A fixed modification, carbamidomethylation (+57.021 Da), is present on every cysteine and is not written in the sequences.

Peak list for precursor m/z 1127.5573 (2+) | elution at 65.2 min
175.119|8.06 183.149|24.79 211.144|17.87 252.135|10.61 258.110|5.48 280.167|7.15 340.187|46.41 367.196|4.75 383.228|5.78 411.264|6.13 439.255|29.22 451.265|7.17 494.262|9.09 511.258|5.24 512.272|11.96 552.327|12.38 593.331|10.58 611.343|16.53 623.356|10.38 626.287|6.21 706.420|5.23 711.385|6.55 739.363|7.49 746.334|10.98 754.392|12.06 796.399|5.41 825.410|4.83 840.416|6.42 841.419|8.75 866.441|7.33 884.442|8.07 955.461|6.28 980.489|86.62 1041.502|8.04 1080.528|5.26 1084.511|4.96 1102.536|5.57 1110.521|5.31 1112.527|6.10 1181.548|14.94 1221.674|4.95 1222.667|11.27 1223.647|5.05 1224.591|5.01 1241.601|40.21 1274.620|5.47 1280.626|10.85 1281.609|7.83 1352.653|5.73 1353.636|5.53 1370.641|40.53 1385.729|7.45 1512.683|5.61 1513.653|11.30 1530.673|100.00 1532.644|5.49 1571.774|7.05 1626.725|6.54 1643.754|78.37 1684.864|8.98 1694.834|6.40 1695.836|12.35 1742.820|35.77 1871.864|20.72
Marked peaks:
175.119: y1
451.265: y3
623.356: y5
754.392: y6
980.489: y8
1241.601: y10
1370.641: y11
1530.673: y12
1643.754: y13
1742.820: y14
1871.864: y15
1041.502: y17^2+
383.228: b4
512.272: b5
611.343: b6
1274.620: b11
1513.653: y12-17
1626.725: y13-17
252.135: b3-18
494.262: b5-18
593.331: b6-18
706.420: b7-18
866.441: b8-18
1110.521: b10-17
1353.636: b12-18
183.149: internal PI-28
211.144: internal PI
340.187: internal PIE
439.255: internal PIEV
ID: ATPIEVLCENFPEMATYLR, highly likely
Mods: only the fixed ones
Formula: C100H156N24O31S2
Mass error: +8.5 ppm
Intensity explained: 73%
Bond coverage: 12 of 18
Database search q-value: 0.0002
Precursor neutral mass: 2253.100 Da
Residues whose order the peaks leave open: A1-T2, P3-I4, N10-F11, P12-E13, A15-T16, Y17-L18

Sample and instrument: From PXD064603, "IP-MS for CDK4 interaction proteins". The sample was obtained from Homo sapiens. Sample details: strain: HEK-293T; material: cells; genotype: Flag empty vector; treatment: anti-Flag immunoprecipitation; time: 48 h after transfection; extract: Flag M2-agarose pull-down, SDS-PAGE. Proteolysis was carried out with trypsin. Precursors were fragmented using HCD; instrument: Orbitrap Fusion Lumos.